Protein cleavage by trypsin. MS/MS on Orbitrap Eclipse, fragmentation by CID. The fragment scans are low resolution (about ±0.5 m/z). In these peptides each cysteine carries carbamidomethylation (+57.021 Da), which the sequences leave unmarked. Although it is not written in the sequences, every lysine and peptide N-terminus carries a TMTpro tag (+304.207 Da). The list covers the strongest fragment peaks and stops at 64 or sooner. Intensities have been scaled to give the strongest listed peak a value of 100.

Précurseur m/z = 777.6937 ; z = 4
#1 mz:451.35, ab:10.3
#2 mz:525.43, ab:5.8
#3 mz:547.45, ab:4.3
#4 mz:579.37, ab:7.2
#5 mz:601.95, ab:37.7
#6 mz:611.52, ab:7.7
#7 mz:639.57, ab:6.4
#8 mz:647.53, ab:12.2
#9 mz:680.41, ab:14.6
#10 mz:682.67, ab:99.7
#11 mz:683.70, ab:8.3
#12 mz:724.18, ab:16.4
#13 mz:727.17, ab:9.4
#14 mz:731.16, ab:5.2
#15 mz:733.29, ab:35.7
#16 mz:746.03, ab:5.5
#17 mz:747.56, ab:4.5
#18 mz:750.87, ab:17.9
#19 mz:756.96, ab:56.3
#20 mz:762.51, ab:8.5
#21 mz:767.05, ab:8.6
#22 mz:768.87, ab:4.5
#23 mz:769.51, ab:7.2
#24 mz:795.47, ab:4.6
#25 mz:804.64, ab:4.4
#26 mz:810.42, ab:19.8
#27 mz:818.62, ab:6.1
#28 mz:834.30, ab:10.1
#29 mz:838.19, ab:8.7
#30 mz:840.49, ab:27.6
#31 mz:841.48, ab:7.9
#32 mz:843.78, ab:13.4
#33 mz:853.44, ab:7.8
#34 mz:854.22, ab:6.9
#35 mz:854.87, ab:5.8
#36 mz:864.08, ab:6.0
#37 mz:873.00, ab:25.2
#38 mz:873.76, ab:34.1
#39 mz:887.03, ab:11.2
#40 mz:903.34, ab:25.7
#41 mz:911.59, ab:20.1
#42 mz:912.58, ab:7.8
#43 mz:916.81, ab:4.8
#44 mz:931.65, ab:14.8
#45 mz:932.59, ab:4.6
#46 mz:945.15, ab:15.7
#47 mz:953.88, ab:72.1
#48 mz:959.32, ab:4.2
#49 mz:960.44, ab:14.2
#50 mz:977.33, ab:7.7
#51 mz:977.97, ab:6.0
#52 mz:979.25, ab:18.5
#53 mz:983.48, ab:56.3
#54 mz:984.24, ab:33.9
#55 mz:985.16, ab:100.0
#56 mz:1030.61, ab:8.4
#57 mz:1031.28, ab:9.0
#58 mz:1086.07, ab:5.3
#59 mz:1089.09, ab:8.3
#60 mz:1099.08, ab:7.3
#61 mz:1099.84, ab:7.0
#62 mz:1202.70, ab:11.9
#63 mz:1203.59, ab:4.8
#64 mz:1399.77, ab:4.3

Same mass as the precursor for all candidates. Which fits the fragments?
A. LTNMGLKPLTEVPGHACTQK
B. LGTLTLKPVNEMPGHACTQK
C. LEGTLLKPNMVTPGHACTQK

Choice C, LEGTLLKPNMVTPGHACTQK.

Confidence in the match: 0.99
Assignments: 682.67 b(7)^2, 953.88 b(12)^2, 756.96 b(16)^3, 601.95 y(8)^2, 733.29 b(15)^3, 840.49 y(4), 903.34 b(11)^2, 873.00 y(13)^2, 911.59 y(5), 810.42 b(17)^3, 931.65 b(6), 680.41 y(3), 1202.70 y(8), 451.35 y(1), 1030.61 y(6)-H2O or b(14)^2, 1089.09 y(14)^2, 841.48 y(4) M+1, 912.58 y(5) M+1, 579.37 y(2), 818.62 b(5), 864.08 y(13)-H2O^2, 731.16 b(8)^2, 1203.59 y(8) M+1, 932.59 b(6) M+1, 547.45 b(2)